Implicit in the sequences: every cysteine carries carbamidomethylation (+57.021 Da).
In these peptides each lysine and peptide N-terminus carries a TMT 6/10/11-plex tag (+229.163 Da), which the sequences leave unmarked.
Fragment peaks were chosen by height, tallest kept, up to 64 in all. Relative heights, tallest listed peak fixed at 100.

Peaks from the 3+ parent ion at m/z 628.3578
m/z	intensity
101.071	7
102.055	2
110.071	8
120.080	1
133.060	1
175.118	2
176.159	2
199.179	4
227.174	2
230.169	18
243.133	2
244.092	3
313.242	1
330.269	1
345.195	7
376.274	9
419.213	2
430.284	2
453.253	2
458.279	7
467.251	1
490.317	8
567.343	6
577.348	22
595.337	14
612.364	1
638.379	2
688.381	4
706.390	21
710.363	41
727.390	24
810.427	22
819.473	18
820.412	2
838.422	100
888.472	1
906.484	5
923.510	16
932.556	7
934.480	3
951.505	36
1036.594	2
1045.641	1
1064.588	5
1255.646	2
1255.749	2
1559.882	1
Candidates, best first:
1) DLHDQLLLESNK (99%)
Formula: C77[13C]8H141N19[15N]2O26 | Precursor mass error: -2.7 ppm | Cleavages seen: 11 of 11 | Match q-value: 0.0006
Peak annotations:
838.422,b5
710.363,b4
951.505,b6
810.427,a5
577.348,y3
706.390,y4
230.169,intact tag
819.473,y5
923.510,a6
595.337,b3
376.274,y1
110.071,immonium H
490.317,y2
101.071,immonium Q
345.195,b1
458.279,b2
932.556,y6
567.343,a3
1064.588,b7
688.381,y4-18
199.179,int(LL-28)
934.480,b6-17
244.092,int(DQ)
820.412,b5-18
227.174,int(LL)
1036.594,a7
243.133,int(LE)
430.284,a2
102.055,immonium E
1045.641,y7
467.251,b6-18^2+

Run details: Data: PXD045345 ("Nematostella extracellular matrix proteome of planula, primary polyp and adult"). Source organism: Nematostella vectensis. Recorded for this sample: material: decellularized mesoglea (extracellular matrix). Proteins were proteolysed with trypsin. Mass spectrometer used: Q Exactive.